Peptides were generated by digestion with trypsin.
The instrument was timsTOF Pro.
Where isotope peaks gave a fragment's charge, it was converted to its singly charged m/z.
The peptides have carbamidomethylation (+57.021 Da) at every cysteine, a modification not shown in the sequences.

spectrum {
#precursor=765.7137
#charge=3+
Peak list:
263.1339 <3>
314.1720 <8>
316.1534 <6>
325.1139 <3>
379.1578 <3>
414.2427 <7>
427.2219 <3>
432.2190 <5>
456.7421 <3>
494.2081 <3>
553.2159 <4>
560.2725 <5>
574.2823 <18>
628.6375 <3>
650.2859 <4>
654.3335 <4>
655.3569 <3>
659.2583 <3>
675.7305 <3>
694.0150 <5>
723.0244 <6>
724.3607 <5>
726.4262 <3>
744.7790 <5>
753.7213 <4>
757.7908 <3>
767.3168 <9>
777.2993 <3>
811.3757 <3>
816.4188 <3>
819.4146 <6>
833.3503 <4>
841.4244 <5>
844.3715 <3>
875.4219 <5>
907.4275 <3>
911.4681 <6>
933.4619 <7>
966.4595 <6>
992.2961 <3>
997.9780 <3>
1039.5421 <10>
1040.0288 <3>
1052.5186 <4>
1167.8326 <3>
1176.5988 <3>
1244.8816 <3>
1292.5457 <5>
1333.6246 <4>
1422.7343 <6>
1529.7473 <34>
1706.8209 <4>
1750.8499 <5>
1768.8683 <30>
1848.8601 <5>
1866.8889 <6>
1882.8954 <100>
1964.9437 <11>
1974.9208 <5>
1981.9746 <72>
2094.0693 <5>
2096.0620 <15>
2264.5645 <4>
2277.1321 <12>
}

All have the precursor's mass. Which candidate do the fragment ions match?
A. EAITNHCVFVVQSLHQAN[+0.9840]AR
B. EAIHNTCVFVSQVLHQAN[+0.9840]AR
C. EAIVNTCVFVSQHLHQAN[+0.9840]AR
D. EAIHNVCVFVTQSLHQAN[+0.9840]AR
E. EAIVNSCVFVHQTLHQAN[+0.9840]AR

E (EAIVNSCVFVHQTLHQAN[+0.9840]AR).

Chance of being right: 0.85
Other possibilities: EAIVNSCVFVHQTLHQ[+0.9840]ANAR (prob. 0.05)
Assigned peaks for the leading candidate: y4 at 432.2190 | y5 at 560.2725 | y8 at 911.4681 | y9 at 1039.5421 | y10 at 1176.5988 | y12 at 1422.7343 | y14++ at 841.4244 | y15 at 1768.8683 | y16 at 1882.8954 | y17 at 1981.9746 | b3 at 314.1720 | y15-H2O at 1750.8499 | y17-NH3 at 1964.9437 | b19-NH3++ at 1052.5186 | SCVF internal at 494.2081